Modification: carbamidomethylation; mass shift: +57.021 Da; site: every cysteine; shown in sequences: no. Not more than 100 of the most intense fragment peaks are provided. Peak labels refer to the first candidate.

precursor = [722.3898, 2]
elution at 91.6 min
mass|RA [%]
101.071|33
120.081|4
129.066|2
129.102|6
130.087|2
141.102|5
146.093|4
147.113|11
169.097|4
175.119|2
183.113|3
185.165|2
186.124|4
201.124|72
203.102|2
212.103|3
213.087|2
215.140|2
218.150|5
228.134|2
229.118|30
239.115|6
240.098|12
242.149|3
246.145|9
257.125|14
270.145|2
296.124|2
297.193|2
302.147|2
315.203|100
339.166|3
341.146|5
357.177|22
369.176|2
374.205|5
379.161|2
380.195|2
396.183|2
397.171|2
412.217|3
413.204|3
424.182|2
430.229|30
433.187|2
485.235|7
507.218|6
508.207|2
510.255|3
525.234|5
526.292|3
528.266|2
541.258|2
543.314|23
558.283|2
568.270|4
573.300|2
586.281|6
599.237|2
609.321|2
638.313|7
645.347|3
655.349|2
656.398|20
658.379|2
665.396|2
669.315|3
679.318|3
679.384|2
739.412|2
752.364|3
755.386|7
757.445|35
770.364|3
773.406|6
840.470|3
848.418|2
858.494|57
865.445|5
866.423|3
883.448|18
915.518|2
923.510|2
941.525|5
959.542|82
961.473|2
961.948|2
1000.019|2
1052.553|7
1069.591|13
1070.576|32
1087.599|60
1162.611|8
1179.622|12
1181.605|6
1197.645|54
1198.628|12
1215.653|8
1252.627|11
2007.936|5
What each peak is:
Imm-Q 101.071
y1-H2O 129.102
y1-NH3 130.087
internal PA-CO 141.102
y1 147.113
internal PA 169.097
a2 201.124
internal TT 203.102
internal DP 213.087
internal TL 215.140
y2 218.150
b2 229.118
internal LQ 242.149
internal QQ 257.125
y3-H2O 297.193
y3 315.203
b3-H2O 339.166
b3 357.177
y4-H2O 412.217
y4-NH3 413.204
y4 430.229
b4 485.235
y5-NH3 526.292
y5 543.314
b5-H2O 568.270
b5 586.281
y6 656.398
b6-H2O 669.315
y7 757.445
b7-H2O 770.364
y8 858.494
b8-H2O 883.448
y9-H2O 941.525
y9 959.542
y10-H2O 1069.591
y10-NH3 1070.576
y10 1087.599
y11-H2O 1197.645
y11-NH3 1198.628
y11 1215.653
Best match: DLQQTTTLLDPAK
Estimated probability: 0.99
Mods: none
Formula: C62H106N16O23
Calculated mass: 1442.7617 Da
Precursor mass error: +2.3 ppm
Explained intensity: 78%
Cleavages seen: 11 of 12
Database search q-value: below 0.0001
Measured neutral mass: 1442.765 Da
Residues the ladder does not order: D1-L2

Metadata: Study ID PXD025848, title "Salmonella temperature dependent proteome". The sample is from Salmonella enterica subsp. enterica serovar Typhimurium str. 14028S. Sample details: strain: 14028s (NCTC 12023); genotype: wild type; material: whole cell lysate; treatment: growth temperature 20 °C; medium: LB medium. Digestion enzyme: trypsin. Recorded on Q Exactive.